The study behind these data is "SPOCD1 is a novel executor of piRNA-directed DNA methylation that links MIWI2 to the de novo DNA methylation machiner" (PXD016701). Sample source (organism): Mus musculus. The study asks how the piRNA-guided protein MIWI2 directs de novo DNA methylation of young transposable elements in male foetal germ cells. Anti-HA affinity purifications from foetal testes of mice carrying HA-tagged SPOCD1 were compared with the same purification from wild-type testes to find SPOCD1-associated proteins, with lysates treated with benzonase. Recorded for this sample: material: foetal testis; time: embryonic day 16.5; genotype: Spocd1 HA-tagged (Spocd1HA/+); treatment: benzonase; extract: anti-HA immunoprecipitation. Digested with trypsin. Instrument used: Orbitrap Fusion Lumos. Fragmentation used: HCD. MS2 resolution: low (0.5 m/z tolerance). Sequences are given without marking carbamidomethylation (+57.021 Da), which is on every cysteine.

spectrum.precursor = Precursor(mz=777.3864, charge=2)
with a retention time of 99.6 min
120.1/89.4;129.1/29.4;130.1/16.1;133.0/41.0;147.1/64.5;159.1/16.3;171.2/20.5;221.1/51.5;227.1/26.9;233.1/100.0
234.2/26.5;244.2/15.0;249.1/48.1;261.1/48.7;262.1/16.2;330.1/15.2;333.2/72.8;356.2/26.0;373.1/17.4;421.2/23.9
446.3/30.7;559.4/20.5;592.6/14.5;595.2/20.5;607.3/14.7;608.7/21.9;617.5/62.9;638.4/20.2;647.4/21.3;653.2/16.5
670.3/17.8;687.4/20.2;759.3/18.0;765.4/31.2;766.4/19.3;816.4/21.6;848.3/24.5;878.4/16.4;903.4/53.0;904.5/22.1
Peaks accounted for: 147.1 y1 +K; 333.2 y2 +W; 446.3 y3 +I; 559.4 y4 +L; 687.4 y5 +Q; 816.4 y6 +E; 903.4 y7 +S; 647.4 y10^2 +CTE; 261.1 b2 +FL; 421.2 b3 +C; 129.1 y1-18; 670.3 y5-17; 244.2 b2-17; 233.1 a2; 159.1 Imm-W; 904.5 y7 isotope
Call: FLCTESEQLIWK [almost certain]
Chemical formula: C71H108N16O21S; Calculated mass: 1552.7596 Da; Precursor mass error: -0.8 ppm; Backbone bonds with an ion: 9 of 11; Protein match: Cytoplasmic dynein 2 heavy chain 1 (Dync2h1, Q45VK7); Location: 3242-3253; Observed mass: 1552.758 Da